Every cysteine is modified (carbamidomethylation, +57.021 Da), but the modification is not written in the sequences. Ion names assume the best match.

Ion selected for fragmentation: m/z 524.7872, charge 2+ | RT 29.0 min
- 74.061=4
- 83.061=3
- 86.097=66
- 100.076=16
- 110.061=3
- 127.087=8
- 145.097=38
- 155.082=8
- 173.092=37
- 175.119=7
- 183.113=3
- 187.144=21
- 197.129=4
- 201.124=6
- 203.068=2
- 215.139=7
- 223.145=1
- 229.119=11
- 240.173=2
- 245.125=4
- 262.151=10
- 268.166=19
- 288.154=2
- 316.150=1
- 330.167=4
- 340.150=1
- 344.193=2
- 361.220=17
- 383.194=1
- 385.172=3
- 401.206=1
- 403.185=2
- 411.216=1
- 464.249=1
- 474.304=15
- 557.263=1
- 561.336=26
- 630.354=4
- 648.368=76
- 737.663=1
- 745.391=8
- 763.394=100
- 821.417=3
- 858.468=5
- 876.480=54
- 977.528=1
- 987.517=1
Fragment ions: 175.119 y1 +R | 262.151 y2 +S | 361.220 y3 +V | 474.304 y4 +I | 561.336 y5 +S | 648.368 y6 +S | 763.394 y7 +D | 876.480 y8 +L | 977.528 y9 +T | 173.092 b2 +AT | 401.206 b4 +LD | 245.125 y2-NH3 | 344.193 y3-NH3 | 630.354 y6-H2O | 745.391 y7-H2O | 858.468 y8-H2O | 155.082 b2-H2O | 268.166 b3-H2O | 383.194 b4-H2O | 145.097 a2 | 183.113 SI-H2O internal | 187.144 TL-CO internal | 197.129 TL-H2O internal | 201.124 SI internal | 203.068 DS internal | 215.139 TL internal | 229.119 LD internal | 288.154 SSI internal | 316.150 LDS internal | 330.167 TLD internal | 403.185 LDSS internal | 74.061 imm T | 86.097 imm L/I
Top candidate: ATLDSSIVSR [99%]
Precursor mass error: +3.6 ppm; Explained intensity: 92%; Bond coverage: 9 of 9; Protein: Cyanate hydratase (cyn1, A0A8S9A359); Location: 8-17; Species: Sordaria macrospora; Termini: one end was not made by the enzyme; Stretches of unproven order: none

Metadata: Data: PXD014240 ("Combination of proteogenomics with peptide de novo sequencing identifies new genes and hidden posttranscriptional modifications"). The specimen is from Sordaria macrospora. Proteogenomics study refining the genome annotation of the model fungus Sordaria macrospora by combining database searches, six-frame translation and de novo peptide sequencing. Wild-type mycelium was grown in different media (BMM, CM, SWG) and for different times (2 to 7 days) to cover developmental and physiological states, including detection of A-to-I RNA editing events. Recorded for this sample: strain: R19027 (wild type); genotype: wild type; genome: PRJNA391581; material: mycelium; time: 7 days; medium: BMM liquid medium; method: trypsin digestion, pH 8. Cleaved with trypsin.